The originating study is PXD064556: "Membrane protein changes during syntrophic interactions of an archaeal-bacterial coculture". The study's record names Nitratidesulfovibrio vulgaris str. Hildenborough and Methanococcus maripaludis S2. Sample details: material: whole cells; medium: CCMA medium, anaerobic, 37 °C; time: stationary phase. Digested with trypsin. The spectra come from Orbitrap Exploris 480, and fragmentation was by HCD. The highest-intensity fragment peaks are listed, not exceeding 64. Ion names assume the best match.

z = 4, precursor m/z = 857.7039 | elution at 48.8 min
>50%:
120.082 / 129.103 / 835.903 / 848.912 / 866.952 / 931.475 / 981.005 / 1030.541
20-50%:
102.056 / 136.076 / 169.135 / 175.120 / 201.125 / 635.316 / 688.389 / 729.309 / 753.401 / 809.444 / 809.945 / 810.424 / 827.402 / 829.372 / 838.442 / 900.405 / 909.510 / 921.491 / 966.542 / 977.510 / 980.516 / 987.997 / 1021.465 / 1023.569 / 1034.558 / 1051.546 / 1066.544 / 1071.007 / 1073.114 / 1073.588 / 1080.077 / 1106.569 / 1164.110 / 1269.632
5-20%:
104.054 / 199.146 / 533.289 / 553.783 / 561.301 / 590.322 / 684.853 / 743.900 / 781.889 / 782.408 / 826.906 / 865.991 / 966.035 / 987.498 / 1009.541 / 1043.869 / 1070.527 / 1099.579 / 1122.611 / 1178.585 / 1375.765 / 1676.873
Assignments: 175.12 y1 +R | 533.29 y4 +MQV | 1178.59 y10 | 781.89 y13 2+ +VRE | 838.44 y14 2+ +L | 866.95 y15 2+ +G | 931.48 y16 2+ +E | 981.01 y17 2+ +V | 1030.54 y18 2+ +V | 1080.08 y19 2+ +V | 1043.87 y28 3+ | 921.49 b10 | 1106.57 b12 +NA | 553.78 b12 2+ | 1269.63 b13 +Y | 635.32 b13 2+ | 684.85 b14 2+ +V | 1676.87 y31-H2O 2+ | 102.06 immonium E | 104.05 immonium M | 136.08 immonium Y
Top candidate: GAGIDLGSHLNAYVVVEGLVREQEGSMLMQVR
Match probability: 90%
Mods: none | Monoisotopic mass: 3426.7388 Da | Mass error: +13.9 ppm | Matched intensity: 38% | Bonds covered: 13 of 31 | Source protein: Uncharacterized protein (DVU_0614, Q72EG4) | Position in protein: 43-74 | Protein's organism: Nitratidesulfovibrio vulgaris | Neutral mass: 3426.786 Da